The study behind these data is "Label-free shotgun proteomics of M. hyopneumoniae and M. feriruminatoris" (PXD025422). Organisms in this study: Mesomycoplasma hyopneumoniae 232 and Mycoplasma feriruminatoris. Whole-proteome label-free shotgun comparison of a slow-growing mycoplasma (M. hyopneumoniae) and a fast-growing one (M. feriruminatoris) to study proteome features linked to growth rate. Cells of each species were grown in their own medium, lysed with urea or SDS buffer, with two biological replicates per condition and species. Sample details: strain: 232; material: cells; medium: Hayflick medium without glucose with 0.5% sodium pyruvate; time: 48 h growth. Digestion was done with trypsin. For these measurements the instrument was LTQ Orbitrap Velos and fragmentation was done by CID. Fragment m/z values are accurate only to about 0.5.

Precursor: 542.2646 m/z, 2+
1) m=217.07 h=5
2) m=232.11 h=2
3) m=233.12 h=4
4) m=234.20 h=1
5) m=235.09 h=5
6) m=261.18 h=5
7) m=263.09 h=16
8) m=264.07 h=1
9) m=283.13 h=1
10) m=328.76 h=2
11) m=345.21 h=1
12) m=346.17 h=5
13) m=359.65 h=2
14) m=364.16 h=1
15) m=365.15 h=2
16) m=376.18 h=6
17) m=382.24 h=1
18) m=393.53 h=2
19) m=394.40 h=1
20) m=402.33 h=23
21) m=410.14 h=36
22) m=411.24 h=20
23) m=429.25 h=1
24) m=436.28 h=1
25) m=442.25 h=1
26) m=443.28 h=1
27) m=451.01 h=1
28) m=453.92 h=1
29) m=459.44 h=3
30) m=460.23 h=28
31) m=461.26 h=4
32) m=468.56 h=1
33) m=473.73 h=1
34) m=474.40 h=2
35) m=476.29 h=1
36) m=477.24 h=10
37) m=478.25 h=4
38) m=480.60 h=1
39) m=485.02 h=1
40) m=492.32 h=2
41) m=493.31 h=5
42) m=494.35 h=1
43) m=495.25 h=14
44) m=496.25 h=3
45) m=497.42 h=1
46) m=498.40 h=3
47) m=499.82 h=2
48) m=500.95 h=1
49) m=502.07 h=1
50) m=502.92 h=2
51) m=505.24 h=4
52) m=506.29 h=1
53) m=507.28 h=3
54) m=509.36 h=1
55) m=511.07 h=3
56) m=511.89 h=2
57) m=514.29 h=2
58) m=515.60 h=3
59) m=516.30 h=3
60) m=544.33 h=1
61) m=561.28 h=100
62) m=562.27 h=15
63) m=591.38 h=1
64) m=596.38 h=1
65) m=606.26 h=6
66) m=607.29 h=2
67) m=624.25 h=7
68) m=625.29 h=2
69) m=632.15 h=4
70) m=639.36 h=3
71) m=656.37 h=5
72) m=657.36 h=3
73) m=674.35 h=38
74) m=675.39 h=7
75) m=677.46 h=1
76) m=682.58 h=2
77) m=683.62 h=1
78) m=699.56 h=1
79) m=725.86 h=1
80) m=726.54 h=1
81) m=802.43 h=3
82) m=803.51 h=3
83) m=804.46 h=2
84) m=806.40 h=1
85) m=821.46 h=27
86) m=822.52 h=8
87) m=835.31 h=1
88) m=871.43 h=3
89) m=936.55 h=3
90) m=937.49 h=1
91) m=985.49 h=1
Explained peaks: 232.11 y(2); 235.09 a(2); 263.09 b(2); 346.17 y(3); 402.33 y(7)-H2O++; 410.14 b(3); 460.23 y(4); 461.26 y(4) 13C; 495.25 a(4); 505.24 b(4)-H2O; 506.29 b(4)-H2O 13C; 561.28 y(5); 562.27 y(5) 13C; 606.26 b(5)-H2O; 607.29 b(5)-H2O 13C; 624.25 b(5); 625.29 b(5) 13C; 656.37 y(6)-H2O; 674.35 y(6); 675.39 y(6) 13C; 821.46 y(7); 822.52 y(7) 13C; 936.55 y(8); 937.49 y(8) 13C
Likeliest peptide: FDFLTNNGR [99%]
Calculated monoisotopic mass: 1082.5145 Da
Backbone bonds with an ion: 7 of 8
Protein's organism: Mesomycoplasma hyopneumoniae